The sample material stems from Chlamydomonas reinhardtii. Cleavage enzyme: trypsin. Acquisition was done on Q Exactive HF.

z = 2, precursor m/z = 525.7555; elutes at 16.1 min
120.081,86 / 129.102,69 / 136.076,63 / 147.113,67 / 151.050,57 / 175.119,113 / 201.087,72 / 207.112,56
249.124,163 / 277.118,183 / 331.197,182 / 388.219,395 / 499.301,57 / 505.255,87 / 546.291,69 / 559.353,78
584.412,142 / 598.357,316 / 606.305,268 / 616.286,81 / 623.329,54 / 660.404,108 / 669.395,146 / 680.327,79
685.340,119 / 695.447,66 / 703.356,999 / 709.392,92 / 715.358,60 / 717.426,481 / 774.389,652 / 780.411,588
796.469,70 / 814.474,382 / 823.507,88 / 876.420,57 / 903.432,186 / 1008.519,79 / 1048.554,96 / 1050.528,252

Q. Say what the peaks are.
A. 175.119 -> y1 +R, 505.255 -> y4 +AQM, 606.305 -> y5 +T, 703.356 -> y6 +P, 774.389 -> y7 +A, 903.432 -> y8 +E, 277.118 -> b2 +FE, 685.340 -> y6-H2O, 249.124 -> a2, 120.081 -> F immonium

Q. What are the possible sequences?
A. FEAPTAQMR [very strong, 99%]

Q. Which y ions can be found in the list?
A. y1, y4, y5, y6, y7 and y8.

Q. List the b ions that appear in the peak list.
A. b2.

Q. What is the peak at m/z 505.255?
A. The signal at m/z 505.255 is annotated y4: the last 4 residues (AQMR), charge 1+.